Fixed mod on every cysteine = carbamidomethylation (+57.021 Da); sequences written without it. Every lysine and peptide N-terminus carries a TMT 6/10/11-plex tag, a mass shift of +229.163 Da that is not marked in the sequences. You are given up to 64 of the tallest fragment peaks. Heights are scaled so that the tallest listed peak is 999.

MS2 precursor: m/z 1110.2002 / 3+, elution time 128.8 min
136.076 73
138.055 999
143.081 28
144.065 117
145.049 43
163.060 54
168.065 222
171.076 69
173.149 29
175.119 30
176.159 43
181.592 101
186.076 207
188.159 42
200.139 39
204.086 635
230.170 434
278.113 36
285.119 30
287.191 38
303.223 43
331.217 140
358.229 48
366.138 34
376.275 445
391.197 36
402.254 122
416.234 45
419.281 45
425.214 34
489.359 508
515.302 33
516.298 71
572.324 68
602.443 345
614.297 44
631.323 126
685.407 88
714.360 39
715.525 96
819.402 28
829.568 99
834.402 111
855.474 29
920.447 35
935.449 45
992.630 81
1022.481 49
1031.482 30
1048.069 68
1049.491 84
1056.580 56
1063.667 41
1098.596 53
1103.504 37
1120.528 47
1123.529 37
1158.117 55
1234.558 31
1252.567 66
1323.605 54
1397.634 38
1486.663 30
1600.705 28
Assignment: TAN[Glycan:HexNAc2Hex5]DTSTEAYNLLLK
Probability correct: 90%
Formula: C133[13C]8H232N22[15N]2O66; Theoretical neutral mass: 3327.5745 Da; Precursor mass error: +1.3 ppm; Explained intensity: 78%; Bonds covered: 13 of 14; Precursor neutral mass: 3327.579 Da
Peak identities:
y1 376.275
y2 489.359
y3 602.443
y4 715.525
y5 829.568
y6 992.630
y7 1063.667
b1 331.217
b2 402.254
b3 516.298
b4 631.323
b6 819.402
b7 920.447
b8 1049.491
b9 1120.528
b11 1397.634
b4-NH3 614.297
b5-H2O 714.360
b8-H2O 1031.482
b9-NH3 1103.504
a1 303.223
HexNAc fragment oxonium 138.055
HexNAc fragment oxonium 144.065
HexNAc-2H2O oxonium 168.065
HexNAc-H2O oxonium 186.076
HexNAc oxonium 204.086
HexHexNAc oxonium 366.138
Y0 2+ 1056.580
Y1 2+ 1158.117
internal-YN 278.113
internal-YNL 391.197
Imm-Y 136.076
intact tag 230.170

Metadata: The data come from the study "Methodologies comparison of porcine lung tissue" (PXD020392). The sample originates from Sus scrofa domesticus. Experimental condition: material: lung tissue; tmt mix: control and hydrogen sulfide inhalation lung samples; fraction: fraction 4. Digested with trypsin. MS/MS on Orbitrap Fusion Lumos, fragmentation by HCD.